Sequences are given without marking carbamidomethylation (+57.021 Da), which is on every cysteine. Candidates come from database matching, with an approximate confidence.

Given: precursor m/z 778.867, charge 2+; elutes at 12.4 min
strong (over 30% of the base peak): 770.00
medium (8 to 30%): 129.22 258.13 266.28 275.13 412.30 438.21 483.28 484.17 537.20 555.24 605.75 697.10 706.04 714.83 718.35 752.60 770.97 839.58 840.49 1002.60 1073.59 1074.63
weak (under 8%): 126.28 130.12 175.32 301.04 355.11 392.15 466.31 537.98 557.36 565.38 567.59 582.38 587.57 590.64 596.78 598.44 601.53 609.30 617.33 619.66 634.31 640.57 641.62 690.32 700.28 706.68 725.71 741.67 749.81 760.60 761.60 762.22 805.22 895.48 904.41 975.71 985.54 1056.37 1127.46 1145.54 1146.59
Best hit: ECGHAYSGIVAHQK (firm)
Elemental formula: C66H101N21O21S
Calculated monoisotopic mass: 1555.7202 Da
Matched intensity: 59%
Backbone bonds with an ion: 9 of 13
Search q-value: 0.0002
From protein: C-X-C motif chemokine 16 (CXCL16, Q9H2A7)
Assigned peaks: 275.13 = y2 +QK, 412.30 = y3 +H, 483.28 = y4 +A, 582.38 = y5 +V, 752.60 = y7 +GI, 839.58 = y8 +S, 1002.60 = y9 +Y, 1073.59 = y10 +A, 605.75 = y11^2 +H, 484.17 = b4, 555.24 = b5 +A, 718.35 = b6 +Y, 805.22 = b7 +S, 1145.54 = b11, 129.22 = y1-H2O, 258.13 = y2-NH3, 565.38 = y5-NH3, 985.54 = y9-NH3, 537.20 = b5-H2O, 700.28 = b6-H2O, 1127.46 = b11-H2O, 690.32 = a6, 770.00 = prec-H2O^2, 840.49 = y8+i, 1074.63 = y10+i

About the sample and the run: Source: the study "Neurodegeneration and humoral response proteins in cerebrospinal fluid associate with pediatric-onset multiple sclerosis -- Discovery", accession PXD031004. Sample: Homo sapiens. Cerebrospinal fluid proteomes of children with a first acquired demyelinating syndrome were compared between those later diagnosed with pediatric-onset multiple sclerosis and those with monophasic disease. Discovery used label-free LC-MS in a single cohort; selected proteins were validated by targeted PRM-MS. Conditions of this sample: material: cerebrospinal fluid; time: first demyelinating attack. Protease for the digest: trypsin. Which instrument? Orbitrap Fusion. Low-resolution MS/MS; allow 0.5 m/z on fragment masses.